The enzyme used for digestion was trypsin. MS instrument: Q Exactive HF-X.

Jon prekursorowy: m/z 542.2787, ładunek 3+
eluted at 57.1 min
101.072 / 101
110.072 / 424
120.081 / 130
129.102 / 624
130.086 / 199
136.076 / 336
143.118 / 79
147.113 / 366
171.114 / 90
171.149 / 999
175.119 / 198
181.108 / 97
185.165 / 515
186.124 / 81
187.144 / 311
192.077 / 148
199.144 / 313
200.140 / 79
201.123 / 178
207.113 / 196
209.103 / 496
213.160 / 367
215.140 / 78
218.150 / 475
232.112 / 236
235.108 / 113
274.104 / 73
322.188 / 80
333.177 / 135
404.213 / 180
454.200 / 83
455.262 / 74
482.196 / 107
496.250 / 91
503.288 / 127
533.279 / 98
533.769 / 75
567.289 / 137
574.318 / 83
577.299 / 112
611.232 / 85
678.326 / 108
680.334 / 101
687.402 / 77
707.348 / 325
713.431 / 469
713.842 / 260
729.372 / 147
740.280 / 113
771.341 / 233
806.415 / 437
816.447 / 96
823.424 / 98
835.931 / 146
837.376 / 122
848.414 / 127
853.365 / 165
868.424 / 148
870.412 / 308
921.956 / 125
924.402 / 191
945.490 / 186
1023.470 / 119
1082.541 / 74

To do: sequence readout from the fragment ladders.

Neutral precursor mass: 1623.814 Da, from m/z 542.2787 at charge 3+.

Stepping through the y ions from the C-terminus, beginning from water plus a proton (19.018):
y1 147.113: +128.095 = K
y2 218.150: +71.037 = A
y3 333.177: +115.027 = D
y4 404.213: +71.036 = A
y5 503.288: +99.075 = V
y6 574.318: +71.030 = A
y7 687.402: +113.084 = L/I
y8 816.447: +129.045 = E
y9 945.490: +129.043 = E
y10 1082.541: +137.051 = H
From the end of the y ladder to the whole peptide (MH+): 542.28 = a stretch that the mass alone does not identify

Here is the b series, read from the N-terminus and starting from a proton (1.007):
b2 199.144: +198.137 = a mass that would fit V + V
b(n) 680.334: +481.190 = a stretch that the mass alone does not identify

From b 199.144, y 1082.541 and the neutral mass: 344.14 = a stretch that the mass alone does not identify

From these steps alone: <198.137><344.14>HEELAVADAK. I and L are not distinguished.

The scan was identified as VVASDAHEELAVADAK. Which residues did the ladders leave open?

VV weighs 198.137, for the gap of 198.137.
ASDA weighs 344.133, for the gap of 344.14.
Total: 1623.810 Da calculated, 1623.814 Da from the precursor.

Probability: 99%
Ion assignments:
ion	m/z
immonium H	110.072
y1-H2O	129.102
y1-NH3	130.086
y1	147.113
a2	171.149
b2	199.144
y2-H2O	200.140
y2-NH3	201.123
y2	218.150
int ASD	274.104
y3	333.177
y4	404.213
y5	503.288
y6	574.318
y11^2	577.299
y13^2	678.326
b7	680.334
y7	687.402
y14^2	713.842
y8	816.447
y9	945.490
y10	1082.541